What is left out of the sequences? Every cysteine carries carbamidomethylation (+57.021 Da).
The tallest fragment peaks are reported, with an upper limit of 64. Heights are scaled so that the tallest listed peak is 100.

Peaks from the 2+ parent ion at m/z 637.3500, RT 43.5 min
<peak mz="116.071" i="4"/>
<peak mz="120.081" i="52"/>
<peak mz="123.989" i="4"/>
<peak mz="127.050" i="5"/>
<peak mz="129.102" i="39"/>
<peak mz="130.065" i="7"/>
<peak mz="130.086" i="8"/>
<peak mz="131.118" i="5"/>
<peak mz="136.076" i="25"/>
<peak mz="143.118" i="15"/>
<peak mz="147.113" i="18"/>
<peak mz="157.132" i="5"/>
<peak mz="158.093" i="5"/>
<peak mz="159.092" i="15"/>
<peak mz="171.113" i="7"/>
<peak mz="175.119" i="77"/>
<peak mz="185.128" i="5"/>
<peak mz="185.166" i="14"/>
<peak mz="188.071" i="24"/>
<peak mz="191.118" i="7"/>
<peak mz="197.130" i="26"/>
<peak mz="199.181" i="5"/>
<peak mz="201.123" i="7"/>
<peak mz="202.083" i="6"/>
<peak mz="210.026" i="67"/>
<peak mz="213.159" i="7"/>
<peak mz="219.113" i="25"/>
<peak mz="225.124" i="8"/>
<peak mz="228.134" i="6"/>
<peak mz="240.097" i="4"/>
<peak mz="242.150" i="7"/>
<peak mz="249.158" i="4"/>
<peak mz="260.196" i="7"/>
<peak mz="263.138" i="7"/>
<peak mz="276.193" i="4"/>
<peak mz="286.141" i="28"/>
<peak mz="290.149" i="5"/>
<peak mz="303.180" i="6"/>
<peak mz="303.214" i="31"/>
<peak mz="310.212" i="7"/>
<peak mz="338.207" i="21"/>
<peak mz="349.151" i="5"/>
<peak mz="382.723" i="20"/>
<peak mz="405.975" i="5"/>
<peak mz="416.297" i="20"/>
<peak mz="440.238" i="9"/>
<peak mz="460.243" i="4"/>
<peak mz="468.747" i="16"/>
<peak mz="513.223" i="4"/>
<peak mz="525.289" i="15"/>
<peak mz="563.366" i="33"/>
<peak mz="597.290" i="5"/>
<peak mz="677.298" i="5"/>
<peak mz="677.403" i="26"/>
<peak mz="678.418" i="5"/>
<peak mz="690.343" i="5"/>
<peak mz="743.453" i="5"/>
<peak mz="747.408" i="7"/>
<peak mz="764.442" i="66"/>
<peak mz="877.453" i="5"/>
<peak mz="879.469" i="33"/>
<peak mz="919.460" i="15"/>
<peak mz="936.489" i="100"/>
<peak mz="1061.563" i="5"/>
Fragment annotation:
y1 175.119
y2 303.214
y3 416.297
y4 563.366
y5 677.403
y6 764.442
y6²⁺ 382.723
y7 879.469
y7²⁺ 440.238
y8 936.489
y8²⁺ 468.747
y9²⁺ 525.289
b2 225.124
b3 338.207
b6 597.290
y1-NH3 158.093
y6-NH3 747.408
y8-NH3 919.460
a2 197.130
a3 310.212
internal-LG-CO 143.118
internal-LG 171.113
internal-SN 202.083
internal-LGD 286.141
internal-SNF 349.151
imm F 120.081
Interpretation: (pyro)-QLLGDSNFLKR, probability 99%
Modifications: cyclisation to pyroglutamate on the N-terminus; Chemical formula: C57H92N16O17; Monoisotopic mass: 1272.6826 Da; Mass error: +2.2 ppm; Protein match: Dynein axonemal heavy chain 6 (DNAH6, Q9C0G6); Residues: 2830-2840; Order not fixed by the main ion series: Q1-L2

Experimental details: Derived from Homo sapiens. Sample conditions: material: ejaculated spermatozoa. The digestion used trypsin. Fragmentation type: HCD.